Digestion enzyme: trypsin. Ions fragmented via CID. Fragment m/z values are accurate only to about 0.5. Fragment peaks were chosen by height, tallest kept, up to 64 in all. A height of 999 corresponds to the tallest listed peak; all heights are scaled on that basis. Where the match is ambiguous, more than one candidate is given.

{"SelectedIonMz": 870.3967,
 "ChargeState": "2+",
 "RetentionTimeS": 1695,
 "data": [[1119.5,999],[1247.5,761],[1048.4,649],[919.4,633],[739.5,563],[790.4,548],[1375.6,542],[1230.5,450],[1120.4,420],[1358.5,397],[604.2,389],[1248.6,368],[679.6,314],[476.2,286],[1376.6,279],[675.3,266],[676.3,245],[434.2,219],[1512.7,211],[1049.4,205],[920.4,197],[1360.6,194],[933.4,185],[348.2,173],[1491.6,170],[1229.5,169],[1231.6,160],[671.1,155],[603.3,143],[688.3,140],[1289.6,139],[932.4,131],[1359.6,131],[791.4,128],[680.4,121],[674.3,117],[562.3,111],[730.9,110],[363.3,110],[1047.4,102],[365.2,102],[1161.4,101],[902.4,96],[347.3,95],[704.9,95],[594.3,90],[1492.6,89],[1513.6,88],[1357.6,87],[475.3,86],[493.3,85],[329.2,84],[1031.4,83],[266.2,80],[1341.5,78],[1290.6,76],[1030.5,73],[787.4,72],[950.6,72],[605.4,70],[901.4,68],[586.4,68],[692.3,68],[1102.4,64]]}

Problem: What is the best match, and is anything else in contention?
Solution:
- QVHQQAEENNQAMGR (prob. 0.99)

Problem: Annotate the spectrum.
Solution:
363.3: y3
434.2: y4
562.3: y5
676.3: y6
790.4: y7
919.4: y8
1048.4: y9
1119.5: y10
1247.5: y11
1375.6: y12
688.3: y12²⁺
1512.7: y13
365.2: b3
493.3: b4
692.3: b6
950.6: b8
901.4: y8-H2O
902.4: y8-NH3
1030.5: y9-H2O
1031.4: y9-NH3
1102.4: y10-NH3
1229.5: y11-H2O
1230.5: y11-NH3
1357.6: y12-H2O
348.2: b3-NH3
475.3: b4-H2O
476.2: b4-NH3
603.3: b5-H2O
604.2: b5-NH3
674.3: b6-H2O
675.3: b6-NH3
932.4: b8-H2O
933.4: b8-NH3
1047.4: b9-NH3
1161.4: b10-NH3
1289.6: b11-NH3
1360.6: b12-NH3
1491.6: b13-NH3
605.4: b5-NH3 M+1
791.4: y7 M+1
920.4: y8 M+1
1049.4: y9 M+1
1120.4: y10 M+1
1231.6: y11-NH3 M+1
1248.6: y11 M+1
1290.6: b11-NH3 M+1
1376.6: y12 M+1
1492.6: b13-NH3 M+1
1513.6: y13 M+1

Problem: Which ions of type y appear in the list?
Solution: y3, y4, y5, y6, y7, y8, y9, y10, y11, y12 and y13.